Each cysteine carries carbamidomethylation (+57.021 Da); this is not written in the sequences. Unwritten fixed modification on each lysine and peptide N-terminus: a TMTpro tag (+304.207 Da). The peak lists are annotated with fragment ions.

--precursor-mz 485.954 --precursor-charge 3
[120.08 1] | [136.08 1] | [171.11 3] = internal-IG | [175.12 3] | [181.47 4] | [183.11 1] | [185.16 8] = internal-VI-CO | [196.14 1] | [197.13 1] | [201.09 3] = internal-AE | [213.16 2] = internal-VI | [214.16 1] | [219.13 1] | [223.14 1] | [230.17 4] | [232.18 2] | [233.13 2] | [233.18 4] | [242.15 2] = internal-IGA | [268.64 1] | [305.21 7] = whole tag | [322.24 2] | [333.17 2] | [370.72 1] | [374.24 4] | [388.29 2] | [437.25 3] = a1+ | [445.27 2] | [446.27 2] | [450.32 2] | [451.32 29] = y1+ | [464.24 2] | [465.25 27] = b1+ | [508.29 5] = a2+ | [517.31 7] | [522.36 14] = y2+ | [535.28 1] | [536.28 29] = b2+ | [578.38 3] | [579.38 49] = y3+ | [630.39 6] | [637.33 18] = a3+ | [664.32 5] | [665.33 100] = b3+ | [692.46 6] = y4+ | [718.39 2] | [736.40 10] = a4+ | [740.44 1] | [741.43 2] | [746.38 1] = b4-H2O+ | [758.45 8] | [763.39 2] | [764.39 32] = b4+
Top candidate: CAEVIGAK (confident, 99%)
Formula: C51[13C]14H112N12[15N]4O18S; Monoisotopic mass: 1454.8412 Da; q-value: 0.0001; From protein: Isoleucine--tRNA ligase, mitochondrial (Iars2, Q8BIJ6); Protein's organism: Mus musculus; Precursor neutral mass: 1454.840 Da

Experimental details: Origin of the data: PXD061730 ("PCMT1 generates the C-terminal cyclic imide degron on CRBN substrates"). Organisms in this study: Homo sapiens and Mus musculus. Sample conditions: run type: fraction series; material: hippocampus; tmt channels: wild type and Crbn knockout mice (4 each); fraction: 7. Enzyme: trypsin. Recorded with HCD fragmentation (instrument: Orbitrap Eclipse).